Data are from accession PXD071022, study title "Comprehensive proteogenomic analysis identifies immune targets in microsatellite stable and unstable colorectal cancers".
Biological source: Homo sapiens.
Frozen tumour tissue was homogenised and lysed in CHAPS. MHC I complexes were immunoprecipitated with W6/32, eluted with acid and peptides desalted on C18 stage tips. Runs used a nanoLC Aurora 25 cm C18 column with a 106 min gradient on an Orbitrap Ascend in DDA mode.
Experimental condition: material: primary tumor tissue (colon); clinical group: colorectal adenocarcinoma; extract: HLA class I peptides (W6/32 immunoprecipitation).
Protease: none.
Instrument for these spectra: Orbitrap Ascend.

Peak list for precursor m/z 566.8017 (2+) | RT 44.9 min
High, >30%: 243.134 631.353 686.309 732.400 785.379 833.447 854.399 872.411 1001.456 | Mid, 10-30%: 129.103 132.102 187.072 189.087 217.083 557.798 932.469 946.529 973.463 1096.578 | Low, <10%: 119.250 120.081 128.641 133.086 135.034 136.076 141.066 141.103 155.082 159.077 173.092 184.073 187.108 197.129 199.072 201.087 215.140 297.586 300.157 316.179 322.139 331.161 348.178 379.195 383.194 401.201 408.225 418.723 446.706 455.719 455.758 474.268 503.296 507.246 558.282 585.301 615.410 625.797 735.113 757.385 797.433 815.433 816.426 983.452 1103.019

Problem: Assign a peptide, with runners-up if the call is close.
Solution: GELTTQNTRL
Estimated probability: 99%

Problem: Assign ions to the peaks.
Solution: 132.102 -> y1 | 503.296 -> y4 | 631.353 -> y5 | 316.179 -> y5^2 | 732.400 -> y6 | 833.447 -> y7 | 946.529 -> y8 | 187.072 -> b2 | 300.157 -> b3 | 401.201 -> b4 | 815.433 -> y7-H2O | 816.426 -> y7-NH3 | 408.225 -> y7-H2O^2 | 383.194 -> b4-H2O | 159.077 -> a2 | 557.798 -> parent-H2O^2 | 558.282 -> parent-NH3^2 | 331.161 -> TTQ internal